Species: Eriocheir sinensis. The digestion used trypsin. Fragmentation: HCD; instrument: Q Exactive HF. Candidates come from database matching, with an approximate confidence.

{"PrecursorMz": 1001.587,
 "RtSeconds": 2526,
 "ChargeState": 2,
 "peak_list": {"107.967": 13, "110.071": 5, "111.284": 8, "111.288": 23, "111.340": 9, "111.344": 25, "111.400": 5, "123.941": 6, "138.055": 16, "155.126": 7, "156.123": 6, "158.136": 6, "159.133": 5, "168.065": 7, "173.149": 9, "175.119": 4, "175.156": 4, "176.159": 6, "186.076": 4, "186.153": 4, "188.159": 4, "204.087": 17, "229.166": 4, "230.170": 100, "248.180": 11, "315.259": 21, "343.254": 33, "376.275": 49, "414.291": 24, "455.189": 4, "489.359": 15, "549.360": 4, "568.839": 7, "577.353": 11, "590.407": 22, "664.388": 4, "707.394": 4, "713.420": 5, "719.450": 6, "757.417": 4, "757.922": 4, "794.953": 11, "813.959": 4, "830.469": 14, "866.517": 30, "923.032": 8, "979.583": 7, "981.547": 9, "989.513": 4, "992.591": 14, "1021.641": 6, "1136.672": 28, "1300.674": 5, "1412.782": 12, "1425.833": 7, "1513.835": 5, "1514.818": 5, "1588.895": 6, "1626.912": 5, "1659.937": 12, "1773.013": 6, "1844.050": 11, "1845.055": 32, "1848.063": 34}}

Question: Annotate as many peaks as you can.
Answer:
| m/z | ion |
|---|---|
| 376.275 | y(1) |
| 489.359 | y(2) |
| 590.407 | y(3) |
| 719.450 | y(4) |
| 866.517 | y(5) |
| 981.547 | y(6) |
| 1425.833 | y(8) |
| 713.420 | y(8)(2+) |
| 1588.895 | y(9) |
| 794.953 | y(9)(2+) |
| 1659.937 | y(10) |
| 830.469 | y(10)(2+) |
| 343.254 | b(1) |
| 414.291 | b(2) |
| 577.353 | b(3) |
| 664.388 | b(4) |
| 1021.641 | b(5) |
| 1136.672 | b(6) |
| 568.839 | b(6)(2+) |
| 1412.782 | b(8) |
| 1513.835 | b(9) |
| 757.417 | b(9)(2+) |
| 1626.912 | b(10) |
| 813.959 | b(10)(2+) |
| 315.259 | a(1) |
| 549.360 | a(3) |
| 992.591 | precursor-H2O(2+) |
| 707.394 | internal-SK[TMT6plex]DF |
| 230.170 | cleaved tag |
| 757.922 | b(9)(2+) isotope |

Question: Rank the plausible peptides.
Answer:
1. [TMT6plex]-IAYSK[TMT6plex]DFETLK[TMT6plex], probability 90%